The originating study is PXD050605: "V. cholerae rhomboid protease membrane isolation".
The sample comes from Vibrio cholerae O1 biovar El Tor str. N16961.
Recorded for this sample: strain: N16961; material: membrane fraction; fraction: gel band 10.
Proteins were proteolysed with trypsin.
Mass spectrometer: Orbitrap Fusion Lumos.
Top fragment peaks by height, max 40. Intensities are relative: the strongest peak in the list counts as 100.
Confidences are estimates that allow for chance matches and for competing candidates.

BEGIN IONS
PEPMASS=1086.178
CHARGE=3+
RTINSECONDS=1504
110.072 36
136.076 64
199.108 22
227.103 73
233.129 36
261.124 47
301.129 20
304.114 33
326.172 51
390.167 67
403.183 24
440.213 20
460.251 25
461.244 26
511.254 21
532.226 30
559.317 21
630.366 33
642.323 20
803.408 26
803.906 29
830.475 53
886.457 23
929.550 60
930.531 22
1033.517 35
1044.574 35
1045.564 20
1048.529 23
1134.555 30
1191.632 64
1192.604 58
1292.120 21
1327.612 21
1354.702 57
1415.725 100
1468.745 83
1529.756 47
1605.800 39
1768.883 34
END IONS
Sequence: YPEVNASIDGDDLVYHNYFDVSIAVSTPR (0.90)
Modifications: none; Formula: C146H214N36O49; Calculated mass: 3255.5360 Da; Organism: Vibrio cholerae; Neutral mass: 3255.512 Da; Stretches of unproven order: Y1-P2, V4-A6, S7-D9, G10-D11, D12-V14, S22-I23, S26-R29
Fragment assignments:
- 110.072: imm(H)
- 136.076: imm(Y)
- 199.108: int(TP)
- 227.103: int(PE)
- 233.129: a2
- 261.124: b2
- 301.129: int(YH)
- 326.172: int(PEV)
- 390.167: b3
- 440.213: int(PEVN)
- 460.251: y4
- 511.254: int(PEVNA)
- 559.317: y5
- 630.366: y6
- 803.408: y14²⁺
- 803.906: y14²⁺ M+1
- 830.475: y8
- 929.550: y9
- 1044.574: y10
- 1048.529: y18²⁺
- 1134.555: y20²⁺
- 1191.632: y11
- 1292.120: y23²⁺
- 1354.702: y12
- 1468.745: y13
- 1605.800: y14
- 1768.883: y15